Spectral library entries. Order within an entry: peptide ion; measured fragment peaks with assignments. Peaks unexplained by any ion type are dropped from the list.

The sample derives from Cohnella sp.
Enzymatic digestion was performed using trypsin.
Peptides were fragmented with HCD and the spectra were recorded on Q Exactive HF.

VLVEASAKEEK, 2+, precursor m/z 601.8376
102.056 [74%] Imm-E | 129.103 [74%] y1-H2O | 130.086 [28%] y1-NH3 | 147.113 [48%] y1 | 185.166 [82%] a2 | 213.160 [100%] b2 | 276.158 [16%] y2 | 495.760 [65%] y9++ | 552.297 [14%] y10++ | 691.362 [34%] y6 |
762.398 [35%] y7 | 891.445 [65%] y8 | 990.512 [69%] y9
Reliability: 0.99

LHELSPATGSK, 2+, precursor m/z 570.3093
102.055 [8%] Imm-E | 110.072 [24%] Imm-H | 129.103 [23%] y1-H2O | 130.086 [7%] y1-NH3 | 147.113 [17%] y1 | 223.156 [19%] a2 | 251.151 [100%] b2 | 291.168 [5%] y3 | 380.194 [34%] b3 | 392.214 [8%] y4 |
505.256 [6%] y10-NH3++ | 513.765 [78%] y10++ | 560.304 [26%] y6 | 580.314 [6%] b5 | 647.336 [24%] y7 | 760.422 [32%] y8 | 871.453 [13%] y9-H2O | 889.465 [84%] y9
Reliability: 0.99

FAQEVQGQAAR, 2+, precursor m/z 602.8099
101.072 [60%] Imm-Q | 102.056 [13%] Imm-E | 120.081 [65%] Imm-F | 175.120 [21%] y1 | 191.118 [45%] a2 | 200.104 [17%] int AQ | 219.113 [38%] b2 | 228.135 [6%] int VQ | 230.115 [4%] int QE-CO | 246.157 [13%] y2 |
258.109 [28%] int QE | 317.194 [17%] y3 | 329.145 [11%] int AQE | 339.168 [5%] int QEV-H2O | 347.172 [31%] b3 | 357.181 [13%] int QEV | 428.217 [7%] int AQEV | 445.252 [8%] y4 | 476.216 [30%] b4 | 484.750 [52%] y9-H2O++ |
493.756 [5%] y9++ | 494.257 [5%] y9++ 13C | 502.275 [84%] y5 | 547.286 [5%] a5 | 575.284 [9%] b5 | 594.298 [7%] precursor-NH3++ | 613.310 [15%] y6-NH3 | 630.333 [100%] y6 | 729.402 [81%] y7 | 858.445 [81%] y8 |
969.481 [15%] y9-NH3 | 986.503 [32%] y9 | 1057.538 [6%] y10
Reliability: 0.99

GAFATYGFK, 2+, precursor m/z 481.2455
101.071 [25%] a2 | 120.081 [100%] Imm-F | 129.066 [15%] b2 | 129.102 [15%] y1-H2O | 130.087 [7%] y1-NH3 | 136.076 [11%] Imm-Y | 147.113 [15%] y1 | 191.118 [15%] int AF-CO | 219.113 [11%] int AF | 276.135 [10%] b3 |
294.183 [6%] y2 | 351.203 [13%] y3 | 408.208 [5%] y7-H2O++ | 417.213 [4%] y7++ | 448.215 [6%] b5 | 615.314 [30%] y5 | 668.343 [5%] y6-H2O | 686.351 [38%] y6 | 815.410 [3%] y7-H2O | 833.418 [17%] y7
Reliability: 0.99